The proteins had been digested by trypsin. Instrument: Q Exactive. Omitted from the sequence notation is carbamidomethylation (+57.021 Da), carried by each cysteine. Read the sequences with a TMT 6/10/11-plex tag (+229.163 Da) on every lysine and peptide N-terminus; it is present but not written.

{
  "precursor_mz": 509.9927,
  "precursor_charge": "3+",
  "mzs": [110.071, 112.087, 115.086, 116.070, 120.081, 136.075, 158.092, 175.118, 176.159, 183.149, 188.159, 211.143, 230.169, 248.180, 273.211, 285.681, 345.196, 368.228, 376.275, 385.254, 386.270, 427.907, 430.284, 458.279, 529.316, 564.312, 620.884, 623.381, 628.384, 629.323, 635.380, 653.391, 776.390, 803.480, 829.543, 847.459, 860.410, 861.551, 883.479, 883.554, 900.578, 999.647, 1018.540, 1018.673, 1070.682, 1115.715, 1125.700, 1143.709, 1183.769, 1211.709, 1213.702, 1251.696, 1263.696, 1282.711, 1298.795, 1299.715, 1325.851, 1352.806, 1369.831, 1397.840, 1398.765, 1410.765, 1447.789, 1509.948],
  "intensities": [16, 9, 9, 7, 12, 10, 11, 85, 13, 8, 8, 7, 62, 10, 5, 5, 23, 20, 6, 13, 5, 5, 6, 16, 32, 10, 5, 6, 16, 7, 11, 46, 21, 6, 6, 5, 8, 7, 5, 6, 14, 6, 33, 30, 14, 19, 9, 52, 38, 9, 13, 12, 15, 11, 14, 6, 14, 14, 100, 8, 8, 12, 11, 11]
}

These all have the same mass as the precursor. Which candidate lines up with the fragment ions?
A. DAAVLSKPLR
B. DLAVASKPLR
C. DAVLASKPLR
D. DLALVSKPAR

Choice B (DLAVASKPLR). Matching the b and y ions to the spectrum gives 7 for A, 13 for B, 9 for C and 7 for D.

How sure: 99%
Ion assignments: 112.087 -> imm(R-NH3), 158.092 -> y1-NH3, 175.118 -> y1, 230.169 -> cleaved tag, 345.196 -> b1, 368.228 -> y3-NH3, 385.254 -> y3, 430.284 -> a2, 458.279 -> b2, 529.316 -> b3, 620.884 -> b8++, 628.384 -> b4, 829.543 -> y5, 883.554 -> y6-NH3, 900.578 -> y6, 999.647 -> y7, 1070.682 -> y8, 1115.715 -> a7, 1125.700 -> b7-H2O, 1143.709 -> b7, 1183.769 -> y9